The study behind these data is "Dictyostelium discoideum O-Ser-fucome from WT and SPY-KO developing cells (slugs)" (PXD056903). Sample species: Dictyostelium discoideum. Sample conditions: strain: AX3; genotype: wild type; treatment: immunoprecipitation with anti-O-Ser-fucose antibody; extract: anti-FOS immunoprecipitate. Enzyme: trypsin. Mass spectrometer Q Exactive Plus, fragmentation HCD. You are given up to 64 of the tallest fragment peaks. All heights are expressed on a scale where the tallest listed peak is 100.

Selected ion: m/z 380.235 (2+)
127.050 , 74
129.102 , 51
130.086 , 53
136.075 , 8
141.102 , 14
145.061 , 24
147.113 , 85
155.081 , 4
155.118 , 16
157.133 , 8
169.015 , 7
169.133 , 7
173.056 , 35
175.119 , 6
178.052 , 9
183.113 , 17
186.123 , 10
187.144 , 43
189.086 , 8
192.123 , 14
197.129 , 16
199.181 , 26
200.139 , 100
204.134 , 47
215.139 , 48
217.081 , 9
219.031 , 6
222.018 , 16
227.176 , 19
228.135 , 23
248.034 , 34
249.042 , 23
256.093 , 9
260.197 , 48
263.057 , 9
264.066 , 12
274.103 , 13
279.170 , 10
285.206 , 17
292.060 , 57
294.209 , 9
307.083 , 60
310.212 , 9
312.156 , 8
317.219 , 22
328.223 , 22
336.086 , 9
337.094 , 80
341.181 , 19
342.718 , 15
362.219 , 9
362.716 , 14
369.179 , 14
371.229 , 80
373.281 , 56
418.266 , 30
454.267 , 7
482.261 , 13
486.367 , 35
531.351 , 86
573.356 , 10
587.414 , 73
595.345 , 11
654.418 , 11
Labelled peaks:
147.113 → y1 +K
260.197 → y2 +I
373.281 → y3 +L
486.367 → y4 +L
587.414 → y5 +T
294.209 → y5(2+)
173.056 → b2 +GD
274.103 → b3 +T
129.102 → y1-H2O
130.086 → y1-NH3
285.206 → y5-H2O(2+)
342.718 → y6-H2O(2+)
256.093 → b3-H2O
369.179 → b4-H2O
482.261 → b5-H2O
595.345 → b6-H2O
145.061 → a2
371.229 → parent-H2O(2+)
310.212 → internal TLL-H2O
328.223 → internal TLL
Top hit: GDTLLIK
Match probability: 98%
Next best: none close
Theoretical neutral mass: 758.4538 Da | Protein: Cell division cycle protein 48 (cdcD, P90532) | Organism: Dictyostelium discoideum | Observed mass: 758.455 Da